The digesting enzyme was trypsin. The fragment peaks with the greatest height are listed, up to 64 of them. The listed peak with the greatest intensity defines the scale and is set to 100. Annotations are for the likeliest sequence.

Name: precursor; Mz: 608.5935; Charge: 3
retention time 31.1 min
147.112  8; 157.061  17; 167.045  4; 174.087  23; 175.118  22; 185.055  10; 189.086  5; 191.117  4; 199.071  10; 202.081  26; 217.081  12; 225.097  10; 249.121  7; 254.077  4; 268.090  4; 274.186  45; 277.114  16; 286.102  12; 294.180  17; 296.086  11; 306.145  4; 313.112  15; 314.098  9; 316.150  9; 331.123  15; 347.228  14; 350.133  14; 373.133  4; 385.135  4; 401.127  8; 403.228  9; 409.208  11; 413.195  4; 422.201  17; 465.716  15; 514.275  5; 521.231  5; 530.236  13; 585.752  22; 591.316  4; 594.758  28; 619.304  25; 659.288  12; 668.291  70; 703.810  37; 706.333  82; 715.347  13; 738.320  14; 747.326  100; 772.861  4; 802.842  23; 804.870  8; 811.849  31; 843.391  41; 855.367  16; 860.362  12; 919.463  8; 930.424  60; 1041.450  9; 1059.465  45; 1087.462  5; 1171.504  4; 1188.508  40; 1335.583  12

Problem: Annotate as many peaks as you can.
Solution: {"175.118": "y(1) +R", "274.186": "y(2) +V", "403.228": "y(3) +E", "619.304": "y(5) +SE", "706.333": "y(6) +S", "843.391": "y(7) +H", "422.201": "y(7)(2+)", "930.424": "y(8) +S", "465.716": "y(8)(2+)", "1059.465": "y(9) +E", "530.236": "y(9)(2+)", "1188.508": "y(10) +E", "594.758": "y(10)(2+)", "1335.583": "y(11) +F", "668.291": "y(11)(2+)", "703.810": "y(12)(2+) +A", "747.326": "y(13)(2+) +S", "811.849": "y(14)(2+) +E", "855.367": "y(15)(2+) +S", "202.081": "b(2) +NS", "331.123": "b(3) +E", "413.195": "y(7)-H2O(2+)", "1041.450": "y(9)-H2O", "521.231": "y(9)-H2O(2+)", "585.752": "y(10)-H2O(2+)", "659.288": "y(11)-H2O(2+)", "738.320": "y(13)-H2O(2+)", "802.842": "y(14)-H2O(2+)", "185.055": "b(2)-NH3", "313.112": "b(3)-H2O", "314.098": "b(3)-NH3", "401.127": "b(4)-NH3", "174.087": "a(2)", "189.086": "internal-SE-CO", "199.071": "internal-SE-H2O", "217.081": "internal-SE", "225.097": "internal-SH", "306.145": "internal-SAF"}

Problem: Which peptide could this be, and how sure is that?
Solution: NSESAFEESHSSEEVR (firm, 99%)

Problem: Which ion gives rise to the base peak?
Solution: The ion y(13)(2+) accounts for m/z 747.326: the last 13 residues (SAFEESHSSEEVR), charge 2+.

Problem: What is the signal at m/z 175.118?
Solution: The identity of the m/z 175.118 peak is y(1): the last residue (R), charge 1+.